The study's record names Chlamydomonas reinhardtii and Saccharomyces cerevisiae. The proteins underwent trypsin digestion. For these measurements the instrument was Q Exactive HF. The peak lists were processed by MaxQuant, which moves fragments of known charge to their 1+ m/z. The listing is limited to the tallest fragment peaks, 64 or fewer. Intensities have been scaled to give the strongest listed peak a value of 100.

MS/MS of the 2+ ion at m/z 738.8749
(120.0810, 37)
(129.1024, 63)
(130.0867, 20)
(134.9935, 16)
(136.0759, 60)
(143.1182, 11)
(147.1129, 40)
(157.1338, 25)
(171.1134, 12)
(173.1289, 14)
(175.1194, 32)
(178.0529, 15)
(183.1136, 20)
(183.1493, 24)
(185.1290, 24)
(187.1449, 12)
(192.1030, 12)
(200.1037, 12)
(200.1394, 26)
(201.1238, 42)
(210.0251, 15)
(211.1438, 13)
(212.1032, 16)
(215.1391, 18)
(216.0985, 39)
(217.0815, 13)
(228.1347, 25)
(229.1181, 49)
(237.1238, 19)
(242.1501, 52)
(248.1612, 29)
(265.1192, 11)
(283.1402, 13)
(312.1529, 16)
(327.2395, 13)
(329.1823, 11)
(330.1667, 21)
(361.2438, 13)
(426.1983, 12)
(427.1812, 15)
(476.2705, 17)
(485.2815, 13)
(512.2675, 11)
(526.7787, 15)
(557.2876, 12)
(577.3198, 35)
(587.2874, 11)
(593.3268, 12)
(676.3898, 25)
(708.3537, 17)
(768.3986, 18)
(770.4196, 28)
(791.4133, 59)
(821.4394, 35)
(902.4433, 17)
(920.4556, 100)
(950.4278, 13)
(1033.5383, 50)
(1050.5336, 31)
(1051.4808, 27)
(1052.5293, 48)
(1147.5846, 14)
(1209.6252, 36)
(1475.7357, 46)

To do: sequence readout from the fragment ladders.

Precursor m/z = 738.8749, charge = 2+, neutral mass = 1475.735 Da.

y ladder, read from the C-terminal end, beginning with water plus a proton (19.018):
y1 147.1129: +128.0951 = K
y2 248.1612: +101.0483 = T
y3 361.2438: +113.0826 = L/I
y4 476.2705: +115.0267 = D
y5 577.3198: +101.0493 = T
y6 676.3898: +99.0700 = V
y7 791.4133: +115.0235 = D
y8 920.4556: +129.0423 = E
y9 1033.5383: +113.0827 = L/I
y10 1147.5846: +114.0463 = N
The gap from the last y ion to the whole peptide (MH+) is 329.16, which corresponds to residues not identified by this step

Reading from the N-terminal end, the b series starts at a proton (1.007):
b2 229.1181: +228.1108 = a gap consistent with D + L/I, or E + V, or M + P
b3 330.1667: +101.0486 = T
b5 557.2876: +227.1209 = a gap consistent with A + R, or L/I + N, or Q + V

These steps get as far as <gap 228.1108>TNLEDVTDLTK, leaving the gaps open. L is written for L/I.

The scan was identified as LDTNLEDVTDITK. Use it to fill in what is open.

- LD: calculated 228.111, observed 228.1108
Peptide mass: 1475.736 Da (calculated).

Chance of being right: 0.99
Assigned peaks:
| m/z | ion |
|---|---|
| 129.10 | y_1-H2O |
| 130.09 | y_1-NH3 |
| 147.11 | y_1 |
| 201.12 | a_2 |
| 229.12 | b_2 |
| 248.16 | y_2 |
| 312.15 | b_3-H2O |
| 329.18 | internal TNL |
| 330.17 | b_3 |
| 361.24 | y_3 |
| 426.20 | b_4-H2O |
| 427.18 | b_4-NH3 |
| 476.27 | y_4 |
| 557.29 | b_5 |
| 577.32 | y_5 |
| 676.39 | y_6 |
| 791.41 | y_7 |
| 902.44 | y_8-H2O |
| 920.46 | y_8 |
| 1033.54 | y_9 |
| 1147.58 | y_10 |